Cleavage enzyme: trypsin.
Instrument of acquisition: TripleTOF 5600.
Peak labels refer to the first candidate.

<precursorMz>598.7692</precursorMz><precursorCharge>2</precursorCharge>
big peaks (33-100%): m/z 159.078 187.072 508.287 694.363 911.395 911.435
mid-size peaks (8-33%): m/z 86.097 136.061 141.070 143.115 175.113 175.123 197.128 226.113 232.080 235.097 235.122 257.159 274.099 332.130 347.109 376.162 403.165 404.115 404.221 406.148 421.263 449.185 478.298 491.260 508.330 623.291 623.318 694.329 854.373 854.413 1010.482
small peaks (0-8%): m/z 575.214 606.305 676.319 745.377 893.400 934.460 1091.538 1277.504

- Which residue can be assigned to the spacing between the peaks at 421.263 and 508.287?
  Measured gap 87.024 versus residue mass 87.032: a match to serine (S).

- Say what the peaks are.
  a2: 159.08
b2: 187.07
y2-NH3: 257.16
y3-NH3: 404.22
y3: 421.26
y4-NH3: 491.26
y4: 508.29
y5: 623.32
y6: 694.36
y7: 854.37
y8-H2O: 893.40
y8: 911.40
y9: 1010.48

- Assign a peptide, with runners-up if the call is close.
  DAVGC[Carbamidomethyl]ADSFVR
Chance of being right: 99%

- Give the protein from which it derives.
  Uncharacterized protein YgaM (ygaM, P0ADQ9), residues 73 to 83.

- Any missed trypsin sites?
  None.

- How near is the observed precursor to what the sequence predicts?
  The m/z should be 598.7719 in theory, so the error is -4.4 ppm.

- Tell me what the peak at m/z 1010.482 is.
  m/z 1010.482 = y9; the last 9 residues (VGCADSFVR), charge 1+.